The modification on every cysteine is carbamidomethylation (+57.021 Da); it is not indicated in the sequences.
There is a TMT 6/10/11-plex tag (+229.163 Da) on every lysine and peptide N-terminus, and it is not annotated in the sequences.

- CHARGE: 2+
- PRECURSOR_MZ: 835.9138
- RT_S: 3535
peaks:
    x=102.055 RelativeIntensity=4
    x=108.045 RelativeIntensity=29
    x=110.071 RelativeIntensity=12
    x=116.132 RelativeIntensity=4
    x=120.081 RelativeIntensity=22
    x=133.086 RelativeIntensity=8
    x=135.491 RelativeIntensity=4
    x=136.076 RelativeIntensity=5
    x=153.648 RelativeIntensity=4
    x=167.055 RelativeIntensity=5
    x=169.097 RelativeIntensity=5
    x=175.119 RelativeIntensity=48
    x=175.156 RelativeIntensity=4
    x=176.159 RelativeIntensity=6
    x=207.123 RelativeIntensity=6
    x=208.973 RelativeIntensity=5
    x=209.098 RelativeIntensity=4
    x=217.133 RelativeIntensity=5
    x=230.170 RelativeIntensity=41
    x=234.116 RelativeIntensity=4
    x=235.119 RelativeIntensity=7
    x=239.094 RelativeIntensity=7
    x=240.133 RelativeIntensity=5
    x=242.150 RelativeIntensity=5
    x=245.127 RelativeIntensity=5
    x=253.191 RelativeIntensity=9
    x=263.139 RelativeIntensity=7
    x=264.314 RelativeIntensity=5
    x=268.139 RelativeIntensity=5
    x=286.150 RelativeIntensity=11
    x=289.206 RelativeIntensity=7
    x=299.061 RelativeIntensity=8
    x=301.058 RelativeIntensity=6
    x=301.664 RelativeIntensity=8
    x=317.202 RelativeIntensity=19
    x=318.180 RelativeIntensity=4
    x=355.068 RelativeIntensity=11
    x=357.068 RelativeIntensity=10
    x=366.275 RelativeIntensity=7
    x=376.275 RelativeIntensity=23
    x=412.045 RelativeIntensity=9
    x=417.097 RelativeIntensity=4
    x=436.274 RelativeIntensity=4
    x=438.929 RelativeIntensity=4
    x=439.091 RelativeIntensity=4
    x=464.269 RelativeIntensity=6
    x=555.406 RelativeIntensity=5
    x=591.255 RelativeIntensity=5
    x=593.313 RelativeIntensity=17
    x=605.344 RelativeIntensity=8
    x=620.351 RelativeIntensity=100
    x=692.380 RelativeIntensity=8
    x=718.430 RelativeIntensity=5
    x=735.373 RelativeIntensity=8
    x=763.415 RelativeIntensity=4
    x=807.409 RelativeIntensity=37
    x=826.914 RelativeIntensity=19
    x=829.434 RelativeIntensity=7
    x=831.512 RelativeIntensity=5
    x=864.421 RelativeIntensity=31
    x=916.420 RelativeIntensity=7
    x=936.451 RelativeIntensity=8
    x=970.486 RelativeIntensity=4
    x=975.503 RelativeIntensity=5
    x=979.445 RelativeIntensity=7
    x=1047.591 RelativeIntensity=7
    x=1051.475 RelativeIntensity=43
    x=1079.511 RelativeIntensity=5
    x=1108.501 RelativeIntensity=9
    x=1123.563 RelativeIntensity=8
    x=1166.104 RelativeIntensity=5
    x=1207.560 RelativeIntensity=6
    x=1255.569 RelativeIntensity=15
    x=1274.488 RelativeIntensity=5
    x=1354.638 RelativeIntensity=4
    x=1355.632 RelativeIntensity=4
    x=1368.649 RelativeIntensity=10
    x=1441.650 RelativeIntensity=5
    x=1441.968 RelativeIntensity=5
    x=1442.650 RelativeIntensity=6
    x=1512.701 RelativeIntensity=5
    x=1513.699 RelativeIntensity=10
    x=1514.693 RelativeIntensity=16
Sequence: SFEVDEDGFLQR
Confidence: 99%
Runners-up: none found
Species: Oceanidesulfovibrio marinus
Neutral mass: 1669.813 Da
Order not fixed by the main ion series: none
Fragment annotation: y1+ 175.119, y5+ 620.351, y6+ 735.373, y7+ 864.421, y8+ 979.445, y10+ 1207.560, y11+ 1354.638, b1+ 317.202, b2+ 464.269, b3+ 593.313, b4+ 692.380, b5+ 807.409, b6+ 936.451, b7+ 1051.475, b8+ 1108.501, b9+ 1255.569, b10+ 1368.649, y2-NH3+ 286.150, a1+ 289.206, a2+ 436.274, parent-H2O++ 826.914, LQ internal 242.150, GFL internal 318.180, imm E 102.055, imm F 120.081, tag ion 230.170, y11+ isotope 1355.632

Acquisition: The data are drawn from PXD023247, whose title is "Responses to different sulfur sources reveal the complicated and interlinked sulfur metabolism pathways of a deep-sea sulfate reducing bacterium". The sample was prepared from Oceanidesulfovibrio marinus. Sample details: run type: fraction series; strain: CS1; material: cells. Digested with trypsin. Precursors were fragmented using HCD; instrument: Q Exactive Plus.